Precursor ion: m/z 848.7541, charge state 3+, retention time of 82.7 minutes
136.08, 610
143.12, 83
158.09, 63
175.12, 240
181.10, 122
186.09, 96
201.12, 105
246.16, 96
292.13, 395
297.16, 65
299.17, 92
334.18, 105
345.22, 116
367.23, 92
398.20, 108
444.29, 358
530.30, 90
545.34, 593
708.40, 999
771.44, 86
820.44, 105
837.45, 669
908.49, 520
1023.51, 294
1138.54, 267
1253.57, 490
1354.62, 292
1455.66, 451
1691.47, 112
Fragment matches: 136.08 [Y immonium], 143.12 [a2], 158.09 [y1-NH3], 175.12 [y1], 201.12 [VT internal], 246.16 [y2], 292.13 [YQ internal], 334.18 [b3], 345.22 [y3], 444.29 [y4], 545.34 [y5], 708.40 [y6], 771.44 [b7-H2O], 837.45 [y7], 908.49 [y8], 1023.51 [y9], 1138.54 [y10], 1253.57 [y11], 1354.62 [y12], 1455.66 [y13]
Sequences that fit:
* GLYQLTINSVTTDDDAEYTVVAR | near certain, 99%
PTMs: none
Monoisotopic mass: 2543.2391 Da
Precursor error: +0.5 ppm
Explained intensity: 89%
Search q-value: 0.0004
From protein: Titin (Ttn, A2ASS6)
Protein positions: 33534-33556

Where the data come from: This one is from Mus musculus. Conditions of this sample: material: soleus muscle fiber sarcoplasm, laser-microdissected; extract: tryptic digest. Peptides were generated by digestion with trypsin. Instrument used: Q Exactive.